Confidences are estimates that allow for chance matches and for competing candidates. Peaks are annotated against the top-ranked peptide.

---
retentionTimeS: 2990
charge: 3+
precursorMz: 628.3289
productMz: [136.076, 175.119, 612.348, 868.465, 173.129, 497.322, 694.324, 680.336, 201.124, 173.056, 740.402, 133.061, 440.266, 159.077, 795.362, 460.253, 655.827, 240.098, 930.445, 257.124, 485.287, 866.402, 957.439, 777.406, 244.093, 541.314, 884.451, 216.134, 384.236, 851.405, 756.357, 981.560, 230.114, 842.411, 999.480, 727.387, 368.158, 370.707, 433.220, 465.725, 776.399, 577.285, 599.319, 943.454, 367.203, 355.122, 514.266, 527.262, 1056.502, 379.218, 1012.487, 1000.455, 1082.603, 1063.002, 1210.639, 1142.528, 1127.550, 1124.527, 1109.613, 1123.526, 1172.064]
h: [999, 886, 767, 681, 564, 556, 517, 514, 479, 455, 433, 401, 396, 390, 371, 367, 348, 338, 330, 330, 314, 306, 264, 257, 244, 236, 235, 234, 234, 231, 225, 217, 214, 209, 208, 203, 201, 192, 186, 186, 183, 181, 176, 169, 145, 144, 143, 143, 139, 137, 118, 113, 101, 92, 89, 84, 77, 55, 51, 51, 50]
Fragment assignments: y1 = 133.061, b4 = 384.236, b5 = 497.322, b6 = 612.348, b7 = 740.402, b7++ = 370.707, b8 = 868.465, b9 = 981.560, b10 = 1082.603, y2-NH3 = 173.056
Proposed sequence: GRVAIDQQLTQQQLNGN, probability 0.99
PTMs: none
Elemental formula: C77H131N27O28
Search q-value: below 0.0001
From protein: PHD finger protein 6 (Phf6, Q9D4J7)

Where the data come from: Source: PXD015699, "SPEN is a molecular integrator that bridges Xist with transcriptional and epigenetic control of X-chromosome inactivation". Organism: Mus musculus. The sample: material: nuclear extract; extract: GFP-trap immunoprecipitate. Digestion of the proteins employed trypsin. The spectra come from Q Exactive HF-X, and fragmentation was by HCD.